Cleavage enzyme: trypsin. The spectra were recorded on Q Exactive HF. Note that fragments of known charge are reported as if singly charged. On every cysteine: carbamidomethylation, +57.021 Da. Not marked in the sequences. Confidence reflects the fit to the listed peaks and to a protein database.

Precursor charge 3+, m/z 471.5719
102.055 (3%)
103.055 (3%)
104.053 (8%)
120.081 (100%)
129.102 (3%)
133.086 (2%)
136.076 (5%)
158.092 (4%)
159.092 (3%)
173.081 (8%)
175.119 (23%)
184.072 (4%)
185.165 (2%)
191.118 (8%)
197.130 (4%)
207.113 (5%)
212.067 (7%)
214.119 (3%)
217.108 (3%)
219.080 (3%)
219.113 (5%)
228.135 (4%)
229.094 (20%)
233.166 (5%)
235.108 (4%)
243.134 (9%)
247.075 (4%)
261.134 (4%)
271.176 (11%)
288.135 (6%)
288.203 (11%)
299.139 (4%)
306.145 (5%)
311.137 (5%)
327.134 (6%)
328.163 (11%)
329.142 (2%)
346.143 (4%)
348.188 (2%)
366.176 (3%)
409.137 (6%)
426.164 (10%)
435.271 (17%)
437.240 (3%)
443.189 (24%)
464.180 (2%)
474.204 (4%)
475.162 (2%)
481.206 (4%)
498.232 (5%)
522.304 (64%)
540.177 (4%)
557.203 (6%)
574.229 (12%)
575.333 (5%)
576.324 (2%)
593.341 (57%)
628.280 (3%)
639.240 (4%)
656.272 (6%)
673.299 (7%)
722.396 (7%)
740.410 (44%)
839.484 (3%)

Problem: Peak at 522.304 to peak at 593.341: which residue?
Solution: The spacing comes out at 71.037. That corresponds to alanine (A), residue mass 71.037.

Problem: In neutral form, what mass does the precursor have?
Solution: The m/z less the proton mass (1.00728), all multiplied by 3, is 1411.694 Da.

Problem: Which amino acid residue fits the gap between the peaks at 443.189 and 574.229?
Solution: The peaks are 131.040 apart, matching methionine (M) with residue mass 131.040.

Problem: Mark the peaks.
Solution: 175.119 is y1; 288.203 is y2; 435.271 is y3; 522.304 is y4; 593.341 is y5; 740.410 is y6; 839.484 is y7; 229.094 is b2; 328.163 is b3; 443.189 is b4; 574.229 is b5; 673.299 is b6; 158.092 is y1-NH3; 271.176 is y2-NH3; 575.333 is y5-H2O; 722.396 is y6-H2O; 212.067 is b2-NH3; 311.137 is b3-NH3; 426.164 is b4-NH3; 557.203 is b5-NH3; 656.272 is b6-NH3; 191.118 is int(FA-CO); 207.113 is int(SF-CO); 214.119 is int(NV); 219.080 is int(DM-CO); 219.113 is int(FA); 235.108 is int(SF); 247.075 is int(DM); 288.135 is int(FAS-H2O); 306.145 is int(FAS); 346.143 is int(VDM); 104.053 is Imm-M; 120.081 is Imm-F

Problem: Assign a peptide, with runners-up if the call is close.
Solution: NNVDMVFASFIR
Confidence: firm
Other possibilities: n/a